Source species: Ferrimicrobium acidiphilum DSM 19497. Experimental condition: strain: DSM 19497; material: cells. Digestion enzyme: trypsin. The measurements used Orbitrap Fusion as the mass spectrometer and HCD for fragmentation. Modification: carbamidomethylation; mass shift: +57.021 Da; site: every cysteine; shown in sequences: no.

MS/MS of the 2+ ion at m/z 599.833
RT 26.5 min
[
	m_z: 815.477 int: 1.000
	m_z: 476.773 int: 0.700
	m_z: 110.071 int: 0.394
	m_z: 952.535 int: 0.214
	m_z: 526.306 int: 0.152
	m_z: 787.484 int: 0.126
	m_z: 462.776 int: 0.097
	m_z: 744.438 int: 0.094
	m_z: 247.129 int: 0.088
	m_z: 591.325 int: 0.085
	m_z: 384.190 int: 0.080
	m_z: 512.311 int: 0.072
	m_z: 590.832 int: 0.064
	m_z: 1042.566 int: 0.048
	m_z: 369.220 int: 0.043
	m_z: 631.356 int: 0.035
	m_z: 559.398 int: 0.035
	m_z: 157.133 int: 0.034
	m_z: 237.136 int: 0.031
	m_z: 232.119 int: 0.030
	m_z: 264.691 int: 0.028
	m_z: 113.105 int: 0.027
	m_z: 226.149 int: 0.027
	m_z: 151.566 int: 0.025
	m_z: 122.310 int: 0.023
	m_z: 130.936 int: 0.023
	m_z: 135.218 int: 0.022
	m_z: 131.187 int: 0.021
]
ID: RPYLTLAHVE (very strong, 99%)
PTMs: none
Elemental formula: C55H87N15O15
Matched intensity: 86%
Bond coverage: 6 of 9
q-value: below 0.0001
Source protein: Undecaprenyl-diphosphatase BcrC (bcrC, A0A0D8FUM3)
Measured neutral mass: 1197.651 Da
Peptide ends: one end was not made by the enzyme
Residues the ladder does not order: P2-T5
Peak labels: 110.071 = immonium H, 237.136 = b(2)-NH3, 247.129 = y(2), 384.190 = y(3), 476.773 = b(8)++, 526.306 = b(9)++, 590.832 = prec-H2O++, 591.325 = prec-NH3++, 631.356 = b(5), 744.438 = b(6), 787.484 = a(7), 815.477 = b(7), 952.535 = b(8), 1042.566 = y(9)